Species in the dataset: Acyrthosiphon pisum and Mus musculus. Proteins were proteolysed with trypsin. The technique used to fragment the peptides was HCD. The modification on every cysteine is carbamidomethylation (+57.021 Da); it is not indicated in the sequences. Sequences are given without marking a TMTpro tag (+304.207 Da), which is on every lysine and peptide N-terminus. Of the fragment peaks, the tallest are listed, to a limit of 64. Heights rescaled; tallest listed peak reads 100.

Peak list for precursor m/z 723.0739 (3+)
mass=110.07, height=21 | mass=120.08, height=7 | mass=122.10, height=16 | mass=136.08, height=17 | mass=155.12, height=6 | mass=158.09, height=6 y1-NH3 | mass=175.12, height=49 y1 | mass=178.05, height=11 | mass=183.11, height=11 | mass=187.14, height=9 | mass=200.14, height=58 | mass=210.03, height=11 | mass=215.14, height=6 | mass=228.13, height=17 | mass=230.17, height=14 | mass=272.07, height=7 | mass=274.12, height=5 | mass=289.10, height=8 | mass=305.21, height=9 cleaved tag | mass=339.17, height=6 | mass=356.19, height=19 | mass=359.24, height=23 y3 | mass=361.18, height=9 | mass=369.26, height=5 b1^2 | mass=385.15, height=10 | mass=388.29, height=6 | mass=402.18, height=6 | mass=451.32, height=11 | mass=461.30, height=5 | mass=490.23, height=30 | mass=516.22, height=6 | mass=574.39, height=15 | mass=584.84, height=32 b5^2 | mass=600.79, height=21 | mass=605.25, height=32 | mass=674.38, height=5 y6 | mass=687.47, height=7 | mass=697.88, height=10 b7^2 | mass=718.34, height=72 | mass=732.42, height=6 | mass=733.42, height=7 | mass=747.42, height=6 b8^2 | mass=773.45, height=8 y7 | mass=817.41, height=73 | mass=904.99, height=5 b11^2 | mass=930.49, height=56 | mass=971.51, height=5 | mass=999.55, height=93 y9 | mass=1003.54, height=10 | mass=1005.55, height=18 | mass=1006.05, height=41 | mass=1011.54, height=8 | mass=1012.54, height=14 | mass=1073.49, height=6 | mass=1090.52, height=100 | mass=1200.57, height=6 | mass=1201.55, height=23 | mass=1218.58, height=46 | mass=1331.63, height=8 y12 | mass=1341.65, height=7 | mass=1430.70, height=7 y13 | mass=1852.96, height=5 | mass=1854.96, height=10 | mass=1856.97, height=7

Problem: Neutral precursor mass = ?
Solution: The calculation (m/z − 1.00728) × 3 returns 2166.200 Da.

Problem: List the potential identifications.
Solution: KVCGDPEVTVDALR (99%)